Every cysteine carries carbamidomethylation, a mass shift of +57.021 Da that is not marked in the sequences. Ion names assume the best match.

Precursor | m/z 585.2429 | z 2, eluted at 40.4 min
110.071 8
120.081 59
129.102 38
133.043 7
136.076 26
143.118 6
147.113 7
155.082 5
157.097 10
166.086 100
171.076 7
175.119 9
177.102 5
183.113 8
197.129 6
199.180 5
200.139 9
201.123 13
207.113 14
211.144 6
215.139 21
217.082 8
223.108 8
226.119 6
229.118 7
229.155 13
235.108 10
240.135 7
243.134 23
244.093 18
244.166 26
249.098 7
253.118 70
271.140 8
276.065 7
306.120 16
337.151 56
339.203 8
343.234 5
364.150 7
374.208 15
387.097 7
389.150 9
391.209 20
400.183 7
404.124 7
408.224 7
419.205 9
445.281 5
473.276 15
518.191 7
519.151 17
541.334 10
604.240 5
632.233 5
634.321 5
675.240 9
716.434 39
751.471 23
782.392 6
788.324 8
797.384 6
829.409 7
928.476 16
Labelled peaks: 166.09: y1; 253.12: y2; 157.10: b2; 271.14: b3; 400.18: b4; 675.24: b6; 788.32: b7; 235.11: y2-H2O; 364.15: y3-H2O; 129.10: a2; 389.15: int CDI; 404.12: int NEC; 518.19: int ECDI; 519.15: int NECD; 120.08: imm. F; 133.04: imm. C(cam)
Leading candidate: GVNECDIESF (prob. 99%)
PTMs: only the fixed ones; Formula: C48H72N12O20S; Theoretical neutral mass: 1168.4707 Da; Share of listed intensity explained: 39%; Bond coverage: 7 of 9; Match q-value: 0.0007; Protein match: Tubulointerstitial nephritis antigen-like (TINAGL1, Q9GZM7); Taxon: Homo sapiens; Order not fixed by the main ion series: G1-V2, C5-D6

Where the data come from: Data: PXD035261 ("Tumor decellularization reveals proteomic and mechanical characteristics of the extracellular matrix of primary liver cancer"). Source organism: Homo sapiens. The digesting enzyme was trypsin. These are HCD spectra acquired on Orbitrap Fusion Lumos.